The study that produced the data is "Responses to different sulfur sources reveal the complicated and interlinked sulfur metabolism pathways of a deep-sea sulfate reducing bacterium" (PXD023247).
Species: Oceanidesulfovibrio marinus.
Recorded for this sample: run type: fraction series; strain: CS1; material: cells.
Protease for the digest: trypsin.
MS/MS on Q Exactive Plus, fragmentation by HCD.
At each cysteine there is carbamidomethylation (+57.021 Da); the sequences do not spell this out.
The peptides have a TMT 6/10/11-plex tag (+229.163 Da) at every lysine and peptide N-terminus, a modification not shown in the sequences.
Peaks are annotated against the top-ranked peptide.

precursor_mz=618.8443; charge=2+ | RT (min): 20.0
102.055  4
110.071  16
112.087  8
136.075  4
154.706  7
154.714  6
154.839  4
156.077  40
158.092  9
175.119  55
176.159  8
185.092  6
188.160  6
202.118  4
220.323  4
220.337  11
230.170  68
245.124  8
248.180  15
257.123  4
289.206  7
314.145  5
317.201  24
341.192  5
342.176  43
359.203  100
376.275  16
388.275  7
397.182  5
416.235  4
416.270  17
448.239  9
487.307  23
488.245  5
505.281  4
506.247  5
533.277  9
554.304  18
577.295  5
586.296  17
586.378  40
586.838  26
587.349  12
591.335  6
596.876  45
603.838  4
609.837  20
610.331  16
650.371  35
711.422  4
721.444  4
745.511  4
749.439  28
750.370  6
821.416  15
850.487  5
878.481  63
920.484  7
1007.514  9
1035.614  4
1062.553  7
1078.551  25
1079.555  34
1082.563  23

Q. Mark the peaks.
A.
102.055  immonium E
112.087  immonium R-NH3
136.075  immonium Y
158.092  y1-NH3
175.119  y1
185.092  PS internal
230.170  intact tag
245.124  y2-NH3
289.206  a1
317.201  b1
341.192  y3-H2O
342.176  y3-NH3
359.203  y3
388.275  a2
416.270  b2
487.307  b3
488.245  y4
609.837  prec-H2O(2+)
610.331  prec-NH3(2+)
650.371  b4
721.444  a5
749.439  b5
750.370  y6
821.416  y7
850.487  a6
878.481  b6
920.484  y8

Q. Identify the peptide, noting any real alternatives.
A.
  SVAYVEPSR	confident, 99%

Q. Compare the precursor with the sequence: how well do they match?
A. Error in ppm: +2.2 (calculated m/z 618.8429).